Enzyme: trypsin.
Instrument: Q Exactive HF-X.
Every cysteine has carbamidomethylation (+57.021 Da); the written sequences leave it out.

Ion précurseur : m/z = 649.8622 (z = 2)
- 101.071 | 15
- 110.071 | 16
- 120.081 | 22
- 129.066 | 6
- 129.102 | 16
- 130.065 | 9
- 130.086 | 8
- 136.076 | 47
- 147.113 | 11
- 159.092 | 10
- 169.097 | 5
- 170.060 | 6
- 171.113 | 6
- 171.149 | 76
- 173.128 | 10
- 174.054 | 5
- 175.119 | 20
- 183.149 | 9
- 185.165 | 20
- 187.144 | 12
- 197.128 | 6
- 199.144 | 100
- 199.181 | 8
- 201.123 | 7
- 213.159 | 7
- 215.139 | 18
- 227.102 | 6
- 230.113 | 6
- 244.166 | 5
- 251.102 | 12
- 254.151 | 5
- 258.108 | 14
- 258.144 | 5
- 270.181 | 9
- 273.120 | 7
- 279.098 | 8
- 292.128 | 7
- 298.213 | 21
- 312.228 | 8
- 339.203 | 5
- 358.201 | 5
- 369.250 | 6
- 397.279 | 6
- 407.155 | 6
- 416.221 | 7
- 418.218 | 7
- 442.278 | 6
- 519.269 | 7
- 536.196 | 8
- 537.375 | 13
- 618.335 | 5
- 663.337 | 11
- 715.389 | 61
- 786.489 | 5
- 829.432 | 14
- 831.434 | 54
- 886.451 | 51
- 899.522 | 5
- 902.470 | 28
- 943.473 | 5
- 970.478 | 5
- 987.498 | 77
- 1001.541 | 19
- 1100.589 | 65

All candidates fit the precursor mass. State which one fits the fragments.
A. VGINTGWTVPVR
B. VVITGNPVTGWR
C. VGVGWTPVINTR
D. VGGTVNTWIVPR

B, that is, VVITGNPVTGWR.

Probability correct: 0.99
Peak assignments: y1 +R at 175.119, y3 +GW at 418.218, y4 +T at 519.269, y5 +V at 618.335, y6 +P at 715.389, y6++ at 358.201, y7 +N at 829.432, y8 +G at 886.451, y9 +T at 987.498, y10 +I at 1100.589, b2 +VV at 199.144, b3 +I at 312.228, y9-NH3 at 970.478, a2 at 171.149, internal-VT-CO at 173.128, internal-VI-CO at 185.165, internal-IT-CO at 187.144, internal-PV at 197.128, internal-VT at 201.123, internal-VI at 213.159, internal-IT at 215.139, internal-VTG at 258.144, internal-TGN at 273.120, immonium W at 159.092
Probable co-eluting peptide: VVVVAPYEGPLR (2+), giving b3 at 298.213, b4 at 397.279, y4 at 442.278, y7 at 831.434, y8 at 902.470, y9 at 1001.541